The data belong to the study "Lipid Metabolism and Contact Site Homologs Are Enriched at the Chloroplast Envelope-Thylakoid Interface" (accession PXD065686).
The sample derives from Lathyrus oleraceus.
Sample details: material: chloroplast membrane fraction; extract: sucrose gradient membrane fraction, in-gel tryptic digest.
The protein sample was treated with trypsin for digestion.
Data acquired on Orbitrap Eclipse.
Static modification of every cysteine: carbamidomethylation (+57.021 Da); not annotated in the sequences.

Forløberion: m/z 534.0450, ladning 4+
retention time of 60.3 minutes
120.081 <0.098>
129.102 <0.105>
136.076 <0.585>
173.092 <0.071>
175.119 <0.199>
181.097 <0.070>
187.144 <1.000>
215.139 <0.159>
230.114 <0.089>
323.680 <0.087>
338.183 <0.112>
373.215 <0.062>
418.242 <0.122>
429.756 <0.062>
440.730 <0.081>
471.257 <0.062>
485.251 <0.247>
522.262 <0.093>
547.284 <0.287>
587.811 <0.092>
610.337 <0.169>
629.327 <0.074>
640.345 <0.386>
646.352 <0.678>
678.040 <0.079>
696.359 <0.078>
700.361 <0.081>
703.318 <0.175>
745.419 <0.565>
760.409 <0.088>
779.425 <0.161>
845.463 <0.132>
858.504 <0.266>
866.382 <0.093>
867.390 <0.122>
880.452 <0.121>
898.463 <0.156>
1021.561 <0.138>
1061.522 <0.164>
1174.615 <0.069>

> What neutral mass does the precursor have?
Subtract 1.00728 from the m/z and multiply the result by 4: 2132.151 Da.

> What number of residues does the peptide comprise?
The peptide is 19 residues long.

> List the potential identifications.
TLTQGLKGDPTYLVVEKDR [99%]

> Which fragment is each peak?
m/z 175.119: y1
m/z 418.242: y3
m/z 547.284: y4
m/z 646.352: y5
m/z 323.680: y5++
m/z 745.419: y6
m/z 373.215: y6++
m/z 858.504: y7
m/z 429.756: y7++
m/z 1021.561: y8
m/z 610.337: y10++
m/z 696.359: y12++
m/z 760.409: y13++
m/z 845.463: y15++
m/z 640.345: y17+++
m/z 678.040: y18+++
m/z 215.139: b2
m/z 629.327: y5-NH3
m/z 187.144: a2
m/z 230.114: int(TQ)
m/z 136.076: Imm-Y

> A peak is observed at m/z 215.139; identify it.
m/z 215.139 is due to b2, that is, the first 2 residues (TL), charge 1+.

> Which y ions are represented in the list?
y1, y3, y4, y5, y6, y7, y8, y10, y12, y13, y15, y17 and y18.

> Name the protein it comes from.
Cytochrome b6-f complex iron-sulfur subunit, chloroplastic (petC, P26291, Pisum sativum), residues 128 to 146; it is shared, with other genes numbering 1.

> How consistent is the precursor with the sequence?
That is an error of +1.5 ppm, since the calculated m/z is 534.0442.